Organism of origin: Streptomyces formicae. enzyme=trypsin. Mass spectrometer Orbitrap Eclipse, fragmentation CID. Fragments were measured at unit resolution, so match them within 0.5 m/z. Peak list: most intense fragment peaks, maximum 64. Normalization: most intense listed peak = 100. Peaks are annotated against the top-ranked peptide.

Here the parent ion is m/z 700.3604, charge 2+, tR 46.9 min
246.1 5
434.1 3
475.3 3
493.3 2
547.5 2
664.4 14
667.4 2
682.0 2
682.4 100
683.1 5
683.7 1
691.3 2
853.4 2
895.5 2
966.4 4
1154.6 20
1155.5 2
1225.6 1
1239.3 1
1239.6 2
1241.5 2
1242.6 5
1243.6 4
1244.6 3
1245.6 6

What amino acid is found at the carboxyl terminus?
Arginine, i.e. R.

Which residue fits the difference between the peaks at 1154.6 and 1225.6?
Gap: 71.0 | Match: alanine (A) | Residue mass: 71.0

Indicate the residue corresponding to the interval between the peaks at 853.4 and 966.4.
For a gap of 113.0, the match is leucine or isoleucine (L/I), with residue mass 113.1.

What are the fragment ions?
246.1 y2 | 853.4 y9 | 966.4 y10 | 434.1 b1 | 895.5 b6 | 1154.6 b9 | 1225.6 b10 | 691.3 prec-H2O++ | 1155.5 b9 iso1

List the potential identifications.
(+304.21)-ELGAGYGSDAR
How sure: 0.99

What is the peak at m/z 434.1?
The signal at m/z 434.1 is annotated b1: the first residue (E), charge 1+.

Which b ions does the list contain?
b1, b6, b9 and b10.

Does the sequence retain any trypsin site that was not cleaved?
No.